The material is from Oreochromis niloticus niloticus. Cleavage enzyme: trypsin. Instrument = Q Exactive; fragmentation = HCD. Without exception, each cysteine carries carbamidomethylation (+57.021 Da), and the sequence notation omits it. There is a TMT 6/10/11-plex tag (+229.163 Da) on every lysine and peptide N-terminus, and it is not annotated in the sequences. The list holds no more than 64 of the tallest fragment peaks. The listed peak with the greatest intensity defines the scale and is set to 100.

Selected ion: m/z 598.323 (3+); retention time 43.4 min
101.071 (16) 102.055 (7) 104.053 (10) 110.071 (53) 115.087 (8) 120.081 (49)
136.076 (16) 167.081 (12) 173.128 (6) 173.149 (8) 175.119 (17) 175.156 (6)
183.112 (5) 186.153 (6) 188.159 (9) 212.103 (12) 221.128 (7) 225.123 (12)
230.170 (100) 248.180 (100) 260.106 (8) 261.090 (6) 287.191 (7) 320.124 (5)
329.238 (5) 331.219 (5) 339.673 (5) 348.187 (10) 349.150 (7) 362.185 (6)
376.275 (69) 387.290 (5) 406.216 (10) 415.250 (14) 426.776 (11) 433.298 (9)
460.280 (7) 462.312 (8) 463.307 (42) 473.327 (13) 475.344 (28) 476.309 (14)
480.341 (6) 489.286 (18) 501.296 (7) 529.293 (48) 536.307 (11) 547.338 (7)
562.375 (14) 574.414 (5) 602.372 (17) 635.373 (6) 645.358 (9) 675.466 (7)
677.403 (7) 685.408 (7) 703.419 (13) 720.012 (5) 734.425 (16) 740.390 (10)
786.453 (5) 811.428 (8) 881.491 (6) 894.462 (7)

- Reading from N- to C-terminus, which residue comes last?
  That is lysine (K).

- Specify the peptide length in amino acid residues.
  It contains 13 residues.

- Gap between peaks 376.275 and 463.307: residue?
  The separation is 87.032, consistent with serine (S) at residue mass 87.032.

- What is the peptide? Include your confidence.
  GQNPNATFGDVSK (very high)

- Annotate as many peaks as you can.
  imm. Q (101.071) | imm. F (120.081) | whole tag (230.170) | b1 (287.191) | FGD internal (320.124) | y1 (376.275) | b2 (415.250) | y2 (463.307) | a3 (501.296) | b3 (529.293) | y3 (562.375) | y4 (677.403) | y5 (734.425) | b5 (740.390) | b6 (811.428) | y6 (881.491) | b7-H2O (894.462)

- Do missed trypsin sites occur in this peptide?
  None were missed.

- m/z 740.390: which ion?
  m/z 740.390 is b5: the first 5 residues (GQNPN), charge 1+.

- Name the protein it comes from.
  TOX high mobility group box family member 2 (tox2, A0A669CSV4), residues 317 to 329.